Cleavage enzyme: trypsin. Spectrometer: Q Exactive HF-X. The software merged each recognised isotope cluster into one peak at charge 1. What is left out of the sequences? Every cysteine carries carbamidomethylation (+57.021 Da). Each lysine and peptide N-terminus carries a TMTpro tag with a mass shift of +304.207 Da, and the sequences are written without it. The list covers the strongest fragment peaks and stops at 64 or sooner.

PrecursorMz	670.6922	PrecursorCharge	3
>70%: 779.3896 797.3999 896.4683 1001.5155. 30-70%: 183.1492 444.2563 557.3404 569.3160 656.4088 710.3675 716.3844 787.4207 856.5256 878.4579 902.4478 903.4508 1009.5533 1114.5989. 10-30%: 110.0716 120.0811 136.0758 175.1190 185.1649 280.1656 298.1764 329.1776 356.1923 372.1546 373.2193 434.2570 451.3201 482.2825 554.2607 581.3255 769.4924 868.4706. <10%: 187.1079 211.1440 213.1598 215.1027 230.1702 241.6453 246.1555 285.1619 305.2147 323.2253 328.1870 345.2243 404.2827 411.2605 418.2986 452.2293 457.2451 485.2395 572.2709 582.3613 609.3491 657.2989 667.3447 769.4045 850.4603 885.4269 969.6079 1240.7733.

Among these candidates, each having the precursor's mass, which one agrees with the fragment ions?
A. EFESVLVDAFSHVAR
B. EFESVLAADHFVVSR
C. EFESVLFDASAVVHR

A
Matching the b and y ions to the spectrum gives 18 for A, 9 for B and 9 for C.

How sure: confident
Assignments: 110.07 -> Imm-H | 120.08 -> Imm-F | 175.12 -> y1+ | 185.16 -> int(VL-CO) | 187.11 -> int(SV) | 213.16 -> int(VL) | 215.10 -> int(VD) | 241.65 -> y4++ | 246.16 -> y2+ | 285.16 -> y5++ | 305.21 -> intact tag | 328.19 -> int(LVD) | 345.22 -> y3+ | 434.26 -> b1+ | 482.28 -> y4+ | 569.32 -> y5+ | 581.33 -> b2+ | 710.37 -> b3+ | 716.38 -> y6+ | 769.40 -> y7-H2O+ | 779.39 -> b4-H2O+ | 787.42 -> y7+ | 797.40 -> b4+ | 868.47 -> a5+ | 878.46 -> b5-H2O+ | 885.43 -> y8-NH3+ | 896.47 -> b5+ | 902.45 -> y8+ | 1001.52 -> y9+ | 1009.55 -> b6+ | 1114.60 -> y10+